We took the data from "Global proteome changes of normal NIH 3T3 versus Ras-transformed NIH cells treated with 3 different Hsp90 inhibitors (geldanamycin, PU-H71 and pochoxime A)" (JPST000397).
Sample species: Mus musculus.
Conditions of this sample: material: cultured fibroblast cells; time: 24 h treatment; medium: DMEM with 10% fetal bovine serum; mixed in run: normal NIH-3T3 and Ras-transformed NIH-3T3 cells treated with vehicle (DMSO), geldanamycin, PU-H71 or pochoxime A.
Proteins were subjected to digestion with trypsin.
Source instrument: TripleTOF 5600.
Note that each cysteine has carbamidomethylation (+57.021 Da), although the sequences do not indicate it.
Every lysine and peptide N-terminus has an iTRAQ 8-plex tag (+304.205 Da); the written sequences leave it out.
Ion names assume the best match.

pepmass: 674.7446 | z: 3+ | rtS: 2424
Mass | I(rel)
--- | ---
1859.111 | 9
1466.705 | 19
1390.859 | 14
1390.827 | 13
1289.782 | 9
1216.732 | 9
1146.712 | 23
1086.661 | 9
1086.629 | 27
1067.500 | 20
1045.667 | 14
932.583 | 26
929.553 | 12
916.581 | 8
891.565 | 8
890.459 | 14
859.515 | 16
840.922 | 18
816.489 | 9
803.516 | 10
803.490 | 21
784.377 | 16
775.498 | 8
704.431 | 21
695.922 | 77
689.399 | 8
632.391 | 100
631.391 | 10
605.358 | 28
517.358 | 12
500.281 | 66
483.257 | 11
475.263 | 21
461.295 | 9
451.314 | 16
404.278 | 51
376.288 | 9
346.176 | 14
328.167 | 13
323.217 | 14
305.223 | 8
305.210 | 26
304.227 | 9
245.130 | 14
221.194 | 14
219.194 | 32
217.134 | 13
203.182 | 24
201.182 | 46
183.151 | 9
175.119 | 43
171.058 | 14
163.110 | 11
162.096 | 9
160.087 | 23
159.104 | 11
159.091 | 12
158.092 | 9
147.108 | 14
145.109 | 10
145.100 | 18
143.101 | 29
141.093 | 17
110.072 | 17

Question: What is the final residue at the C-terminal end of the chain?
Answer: Arginine (R)

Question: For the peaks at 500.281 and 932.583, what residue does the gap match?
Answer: The observed gap, 432.302, agrees with the residue mass of lysine (K) with an iTRAQ 8-plex tag, 432.300.

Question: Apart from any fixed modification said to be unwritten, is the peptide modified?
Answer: No, none.

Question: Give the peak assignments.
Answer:
ion	m/z
y1	175.119
y4	500.281
y5	932.583
y6	1045.667
y7	1146.712
y9	1390.827
y9 2+	695.922
b1	404.278
b2	517.358
b3	632.391
y1-NH3	158.092
y4-NH3	483.257
a1	376.288
internal-PFT-H2O	328.167
internal-PFT	346.176
internal-PFTIK	891.565
intact tag	305.210

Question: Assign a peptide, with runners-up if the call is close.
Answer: VLDPFTIKPLDR
Reliability: 0.99
Alternatives: none found

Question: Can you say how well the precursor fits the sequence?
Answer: Since the calculated m/z is 674.7451, the error works out to -0.7 ppm.

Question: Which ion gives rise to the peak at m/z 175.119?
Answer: Peak m/z 175.119 -> y1: the last residue (R), charge 1+.

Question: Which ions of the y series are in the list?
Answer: y1, y4, y5, y6, y7 and y9.

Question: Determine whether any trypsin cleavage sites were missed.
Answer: Zero.